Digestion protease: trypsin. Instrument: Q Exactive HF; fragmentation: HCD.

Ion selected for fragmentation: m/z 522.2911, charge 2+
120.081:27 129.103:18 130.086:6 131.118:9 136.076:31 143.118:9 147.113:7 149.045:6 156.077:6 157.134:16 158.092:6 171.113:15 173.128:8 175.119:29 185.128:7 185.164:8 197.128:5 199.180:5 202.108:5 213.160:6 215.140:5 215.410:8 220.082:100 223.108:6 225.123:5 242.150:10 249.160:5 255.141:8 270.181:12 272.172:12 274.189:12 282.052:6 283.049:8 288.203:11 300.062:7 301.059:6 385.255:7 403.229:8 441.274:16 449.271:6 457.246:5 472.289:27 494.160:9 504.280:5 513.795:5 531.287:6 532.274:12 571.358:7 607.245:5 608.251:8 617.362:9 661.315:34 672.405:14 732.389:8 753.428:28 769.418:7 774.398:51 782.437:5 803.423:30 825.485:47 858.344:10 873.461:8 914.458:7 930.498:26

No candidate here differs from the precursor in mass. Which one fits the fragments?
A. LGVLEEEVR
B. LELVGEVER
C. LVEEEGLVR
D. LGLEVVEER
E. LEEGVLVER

A
Tally of matched b and y ions: 10 for A, 4 for B, 4 for C, 5 for D and 4 for E.

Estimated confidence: 99%
Identified fragments: 143.118: a2, 158.092: y1-NH3, 171.113: b2, 175.119: y1, 270.181: b3, 274.189: y2, 403.229: y3, 532.274: y4, 661.315: y5, 774.398: y6, 873.461: y7, 930.498: y8